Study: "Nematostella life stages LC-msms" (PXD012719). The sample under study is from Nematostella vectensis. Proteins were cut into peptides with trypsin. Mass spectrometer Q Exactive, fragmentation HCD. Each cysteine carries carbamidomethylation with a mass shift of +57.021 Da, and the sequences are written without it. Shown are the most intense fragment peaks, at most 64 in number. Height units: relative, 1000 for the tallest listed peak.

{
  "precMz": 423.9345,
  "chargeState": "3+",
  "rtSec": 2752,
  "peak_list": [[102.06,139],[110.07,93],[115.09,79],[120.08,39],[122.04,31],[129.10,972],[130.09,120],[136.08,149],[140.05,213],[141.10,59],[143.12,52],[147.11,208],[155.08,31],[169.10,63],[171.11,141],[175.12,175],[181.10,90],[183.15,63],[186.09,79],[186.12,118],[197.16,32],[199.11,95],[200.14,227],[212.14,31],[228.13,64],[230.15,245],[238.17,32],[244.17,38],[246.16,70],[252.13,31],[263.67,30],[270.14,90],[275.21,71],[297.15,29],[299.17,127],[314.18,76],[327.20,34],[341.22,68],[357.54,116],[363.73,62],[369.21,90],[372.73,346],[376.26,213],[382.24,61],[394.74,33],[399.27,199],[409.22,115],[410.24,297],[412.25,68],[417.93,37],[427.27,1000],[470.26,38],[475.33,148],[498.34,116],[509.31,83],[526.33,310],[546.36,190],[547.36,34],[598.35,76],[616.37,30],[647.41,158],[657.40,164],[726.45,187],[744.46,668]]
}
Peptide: KANIVPTAVTKK, 99%
PTMs: none
Explained intensity: 77%
Cleavages seen: 10 of 11
Protein: Dihydropyrimidine dehydrogenase [NADP(+)] (NEMVEDRAFT_v1g190441, A7SJG5)
Position in protein: 23-34
Protein's organism: Nematostella vectensis
Assigned peaks: 129.10 y1-H2O+, 130.09 y1-NH3+, 143.12 int AV-CO, 147.11 y1+, 171.11 int AV, 181.10 int PT-H2O, 186.09 int AN, 199.11 int PT, 200.14 b2+, 212.14 int TK-H2O, 228.13 int NI, 230.15 int TK, 238.17 y4++, 252.13 int PTA-H2O, 263.67 b5++, 270.14 int PTA, 275.21 y2+, 297.15 b3-NH3+, 299.17 int ANI, 314.18 b3+, 327.20 int NIV, 363.73 y7-H2O++, 369.21 int VPTA, 372.73 y7++, 376.26 y3+, 399.27 a4+, 410.24 b4-NH3+, 417.93 precursor-H2O+++, 427.27 b4+, 470.26 int PTAVT, 475.33 y4+, 498.34 a5+, 509.31 b5-NH3+, 526.33 b5+, 546.36 y5+, 598.35 int PTAVTK, 647.41 y6+, 726.45 y7-H2O+, 744.46 y7+